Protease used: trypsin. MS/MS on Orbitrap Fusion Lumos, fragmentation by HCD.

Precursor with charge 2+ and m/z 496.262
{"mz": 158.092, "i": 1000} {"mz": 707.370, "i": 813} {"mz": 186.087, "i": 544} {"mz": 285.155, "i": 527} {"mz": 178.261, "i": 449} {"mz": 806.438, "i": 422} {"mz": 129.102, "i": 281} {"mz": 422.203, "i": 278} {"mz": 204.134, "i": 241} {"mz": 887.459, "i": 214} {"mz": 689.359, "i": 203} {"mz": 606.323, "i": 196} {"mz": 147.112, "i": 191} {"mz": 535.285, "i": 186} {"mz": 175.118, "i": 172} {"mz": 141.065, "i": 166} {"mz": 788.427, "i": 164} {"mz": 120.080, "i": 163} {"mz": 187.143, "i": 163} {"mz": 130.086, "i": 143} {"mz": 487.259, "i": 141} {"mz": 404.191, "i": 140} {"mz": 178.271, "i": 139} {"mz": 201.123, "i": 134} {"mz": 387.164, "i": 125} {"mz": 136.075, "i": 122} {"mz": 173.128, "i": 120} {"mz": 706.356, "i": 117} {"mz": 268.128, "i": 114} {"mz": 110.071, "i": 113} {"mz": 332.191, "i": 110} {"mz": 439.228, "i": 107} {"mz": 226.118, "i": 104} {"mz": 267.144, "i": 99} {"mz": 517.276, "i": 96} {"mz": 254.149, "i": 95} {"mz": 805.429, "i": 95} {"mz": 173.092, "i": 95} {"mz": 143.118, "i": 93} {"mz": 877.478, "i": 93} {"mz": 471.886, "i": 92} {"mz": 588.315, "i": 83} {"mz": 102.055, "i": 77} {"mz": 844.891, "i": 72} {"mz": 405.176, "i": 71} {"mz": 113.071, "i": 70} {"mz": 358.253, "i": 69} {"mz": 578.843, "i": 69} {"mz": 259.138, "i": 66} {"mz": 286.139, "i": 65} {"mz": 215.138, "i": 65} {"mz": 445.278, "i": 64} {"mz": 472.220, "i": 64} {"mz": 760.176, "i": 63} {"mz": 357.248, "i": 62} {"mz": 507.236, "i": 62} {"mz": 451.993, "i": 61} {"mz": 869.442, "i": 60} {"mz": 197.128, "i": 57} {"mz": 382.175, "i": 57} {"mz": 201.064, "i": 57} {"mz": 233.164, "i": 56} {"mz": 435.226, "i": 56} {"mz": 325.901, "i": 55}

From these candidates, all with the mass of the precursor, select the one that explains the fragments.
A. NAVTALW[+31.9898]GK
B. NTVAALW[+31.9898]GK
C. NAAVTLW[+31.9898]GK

A. For the b and y ions, the match counts are 10 for A, 6 for B and 7 for C.

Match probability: 90%
Fragment ions:
| m/z | ion |
|---|---|
| 129.102 | y1-H2O |
| 130.086 | y1-NH3 |
| 147.112 | y1 |
| 158.092 | a2 |
| 173.092 | int TA |
| 173.128 | int VT-CO |
| 186.087 | b2 |
| 201.123 | int VT |
| 204.134 | y2 |
| 267.144 | b3-H2O |
| 268.128 | b3-NH3 |
| 285.155 | b3 |
| 404.191 | y3-H2O |
| 405.176 | y3-NH3 |
| 422.203 | y3 |
| 439.228 | b5-H2O |
| 487.259 | parent-H2O 2+ |
| 517.276 | y4-H2O |
| 535.285 | y4 |
| 606.323 | y5 |
| 689.359 | y6-H2O |
| 707.370 | y6 |
| 788.427 | y7-H2O |
| 806.438 | y7 |
| 877.478 | y8 |